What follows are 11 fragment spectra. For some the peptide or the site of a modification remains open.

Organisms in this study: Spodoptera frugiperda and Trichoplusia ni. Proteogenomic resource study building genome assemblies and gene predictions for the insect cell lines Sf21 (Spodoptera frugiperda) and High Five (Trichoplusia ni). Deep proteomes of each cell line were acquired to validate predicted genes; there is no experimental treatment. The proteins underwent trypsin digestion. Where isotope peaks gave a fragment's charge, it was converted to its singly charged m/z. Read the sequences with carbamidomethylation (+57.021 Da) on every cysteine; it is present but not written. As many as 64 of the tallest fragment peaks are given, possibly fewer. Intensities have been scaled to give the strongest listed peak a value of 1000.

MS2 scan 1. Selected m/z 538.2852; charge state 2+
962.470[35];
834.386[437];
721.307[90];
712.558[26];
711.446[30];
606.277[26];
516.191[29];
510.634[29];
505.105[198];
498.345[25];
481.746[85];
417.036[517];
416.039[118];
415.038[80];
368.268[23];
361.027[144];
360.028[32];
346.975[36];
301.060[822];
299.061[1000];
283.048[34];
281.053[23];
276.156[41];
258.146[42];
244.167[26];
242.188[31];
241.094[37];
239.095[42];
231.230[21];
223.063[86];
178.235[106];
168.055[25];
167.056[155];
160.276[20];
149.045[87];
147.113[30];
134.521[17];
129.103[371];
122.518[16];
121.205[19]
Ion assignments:
147.113 → y1
276.156 → y2
606.277 → y5
721.307 → y6
834.386 → y7
962.470 → y8
481.746 → y8^2
242.188 → b2
129.103 → y1-H2O
258.146 → y2-H2O
Possible peptides:
* IKLDQSDEK (confidence 95%)
Molecular formula: C45H78N12O18

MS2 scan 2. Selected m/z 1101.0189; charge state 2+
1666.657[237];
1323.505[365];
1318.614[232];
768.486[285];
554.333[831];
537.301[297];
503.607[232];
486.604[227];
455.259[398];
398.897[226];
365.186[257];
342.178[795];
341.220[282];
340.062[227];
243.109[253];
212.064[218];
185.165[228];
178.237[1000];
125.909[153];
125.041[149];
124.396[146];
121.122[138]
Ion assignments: no ion series assigned
Possible peptides: unidentified

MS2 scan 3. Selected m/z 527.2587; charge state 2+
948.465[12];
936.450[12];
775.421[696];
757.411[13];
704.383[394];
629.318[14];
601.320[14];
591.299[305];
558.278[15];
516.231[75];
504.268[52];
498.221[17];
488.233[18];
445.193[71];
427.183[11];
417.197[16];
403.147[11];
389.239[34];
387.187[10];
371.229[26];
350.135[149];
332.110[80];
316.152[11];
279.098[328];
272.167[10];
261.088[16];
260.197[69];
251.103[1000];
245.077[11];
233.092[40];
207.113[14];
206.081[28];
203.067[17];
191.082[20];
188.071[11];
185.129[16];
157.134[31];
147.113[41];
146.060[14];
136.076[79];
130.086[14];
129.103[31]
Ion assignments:
147.113 → y1
260.197 → y2
389.239 → y3
504.268 → y4
591.299 → y5
704.383 → y6
775.421 → y7
279.098 → b2
350.135 → b3
129.103 → y1-H2O
130.086 → y1-NH3
371.229 → y3-H2O
757.411 → y7-H2O
261.088 → b2-H2O
251.103 → a2
157.134 → internal-AL-CO
185.129 → internal-AL
203.067 → internal-SD
245.077 → internal-DE
316.152 → internal-LSD
332.110 → internal-SDE
387.187 → internal-ALSD
445.193 → internal-LSDE
136.076 → Imm-Y
Possible peptides:
* DYALSDEIK (confidence 98%)
Molecular formula: C46H72N10O18

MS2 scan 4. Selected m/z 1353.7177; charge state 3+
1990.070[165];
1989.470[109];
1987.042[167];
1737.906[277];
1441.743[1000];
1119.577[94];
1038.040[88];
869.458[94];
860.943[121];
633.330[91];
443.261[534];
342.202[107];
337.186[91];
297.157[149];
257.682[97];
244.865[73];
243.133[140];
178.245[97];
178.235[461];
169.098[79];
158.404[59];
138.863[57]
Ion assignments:
443.261 → y4
1441.743 → y14
1737.906 → y17
869.458 → y17^2
243.133 → b2
342.202 → b3
860.943 → y17-NH3^2
169.098 → internal-PA
297.157 → internal-PAQ
337.186 → internal-PAPA
Possible peptides:
* ELVIEGINPPAPHVAFSTIPAPAPAQPVAATSNVQMPAQK (confidence 60%)

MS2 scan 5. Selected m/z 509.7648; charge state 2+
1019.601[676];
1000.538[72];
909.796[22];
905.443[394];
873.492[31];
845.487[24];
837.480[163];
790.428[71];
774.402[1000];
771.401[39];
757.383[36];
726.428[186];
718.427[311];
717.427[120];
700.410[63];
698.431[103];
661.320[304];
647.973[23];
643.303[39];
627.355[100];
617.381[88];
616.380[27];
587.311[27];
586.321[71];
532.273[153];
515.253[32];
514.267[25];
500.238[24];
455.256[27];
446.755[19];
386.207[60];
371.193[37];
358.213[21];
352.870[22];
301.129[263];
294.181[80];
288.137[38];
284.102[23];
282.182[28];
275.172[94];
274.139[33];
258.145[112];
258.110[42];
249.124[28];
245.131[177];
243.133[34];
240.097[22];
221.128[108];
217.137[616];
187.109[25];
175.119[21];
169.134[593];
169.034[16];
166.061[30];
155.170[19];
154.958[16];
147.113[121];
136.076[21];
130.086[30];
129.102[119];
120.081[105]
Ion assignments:
147.113 → y1
275.172 → y2
532.273 → y4
661.320 → y5
774.402 → y6
905.443 → y7
245.131 → b2
358.213 → b3
129.102 → y1-H2O
130.086 → y1-NH3
258.145 → y2-NH3
386.207 → y3-H2O
514.267 → y4-H2O
515.253 → y4-NH3
643.303 → y5-H2O
757.383 → y6-NH3
217.137 → a2
240.097 → internal-EQ-H2O
243.133 → internal-LE
258.110 → internal-EQ
371.193 → internal-LEQ
500.238 → internal-LEQE
Possible peptides:
* LMLEQEQK (confidence 95%)
Molecular formula: C43H75N11O15S

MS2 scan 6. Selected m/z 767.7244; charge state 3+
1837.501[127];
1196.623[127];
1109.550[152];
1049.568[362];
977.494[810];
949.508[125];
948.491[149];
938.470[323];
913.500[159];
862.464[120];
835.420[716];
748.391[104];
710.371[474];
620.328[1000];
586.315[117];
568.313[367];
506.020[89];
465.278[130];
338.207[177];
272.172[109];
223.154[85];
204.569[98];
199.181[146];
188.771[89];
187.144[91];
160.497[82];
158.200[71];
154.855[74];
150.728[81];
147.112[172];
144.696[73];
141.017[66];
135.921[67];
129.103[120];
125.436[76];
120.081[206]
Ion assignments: no ion series assigned
Possible peptides: unidentified

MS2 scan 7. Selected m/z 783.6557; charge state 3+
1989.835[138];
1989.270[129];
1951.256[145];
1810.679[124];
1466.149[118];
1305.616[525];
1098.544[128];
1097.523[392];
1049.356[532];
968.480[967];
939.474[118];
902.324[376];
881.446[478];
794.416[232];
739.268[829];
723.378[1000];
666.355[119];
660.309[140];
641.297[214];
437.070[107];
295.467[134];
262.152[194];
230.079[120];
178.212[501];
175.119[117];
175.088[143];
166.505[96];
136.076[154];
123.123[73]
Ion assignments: no ion series assigned
Possible peptides: no confident match

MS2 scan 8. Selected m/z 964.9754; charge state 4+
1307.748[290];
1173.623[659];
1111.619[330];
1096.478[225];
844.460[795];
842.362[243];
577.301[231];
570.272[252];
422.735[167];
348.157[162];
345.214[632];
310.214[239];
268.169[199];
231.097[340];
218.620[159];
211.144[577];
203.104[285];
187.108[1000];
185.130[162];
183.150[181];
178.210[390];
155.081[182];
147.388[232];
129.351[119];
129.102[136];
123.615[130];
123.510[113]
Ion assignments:
345.214 → y3
577.301 → y5
844.460 → y8
422.735 → y8^2
1111.619 → y11
1307.748 → y13
231.097 → b2
570.272 → b5
129.102 → y1-H2O
203.104 → a2
310.214 → internal-PLV
Possible peptides:
* TEEPLVLGDTDEQEEGLATGEQHAPVPGLPGLTMPTK (confidence 60%)

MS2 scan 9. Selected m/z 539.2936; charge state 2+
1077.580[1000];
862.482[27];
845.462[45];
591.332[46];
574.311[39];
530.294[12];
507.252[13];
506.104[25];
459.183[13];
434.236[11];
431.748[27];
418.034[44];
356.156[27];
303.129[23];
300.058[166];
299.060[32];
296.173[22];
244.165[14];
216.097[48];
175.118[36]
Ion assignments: no ion series assigned
Possible peptides: no confident match

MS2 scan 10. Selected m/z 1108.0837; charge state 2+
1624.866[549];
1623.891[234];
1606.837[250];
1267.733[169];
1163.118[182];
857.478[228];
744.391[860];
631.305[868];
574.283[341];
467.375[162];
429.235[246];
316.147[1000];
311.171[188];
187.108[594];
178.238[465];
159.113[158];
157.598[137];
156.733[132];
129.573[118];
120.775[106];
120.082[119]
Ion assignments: no ion series assigned
Possible peptides: no confident match

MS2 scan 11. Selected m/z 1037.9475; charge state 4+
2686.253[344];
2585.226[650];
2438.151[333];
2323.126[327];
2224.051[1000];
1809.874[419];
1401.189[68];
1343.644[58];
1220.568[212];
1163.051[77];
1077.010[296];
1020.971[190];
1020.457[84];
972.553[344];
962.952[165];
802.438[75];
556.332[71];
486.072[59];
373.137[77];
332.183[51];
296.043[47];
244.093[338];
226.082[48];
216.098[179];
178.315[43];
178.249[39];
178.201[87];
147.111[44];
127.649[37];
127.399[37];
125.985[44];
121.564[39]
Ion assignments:
147.111 → y1
802.438 → y7
972.553 → y9
1809.874 → y16
962.952 → y17^2
1020.457 → y18^2
1077.010 → y19^2
2224.051 → y20
2323.126 → y21
2438.151 → y22
2585.226 → y23
2686.253 → y24
1343.644 → y24^2
244.093 → b2
373.137 → b3
226.082 → b2-H2O
216.098 → a2
Possible peptides:
* NEETSEDDNSNNNTFDVALDDSRDYSNDGIETTRPAK (confidence 90%)
Molecular formula: C166H254N50O75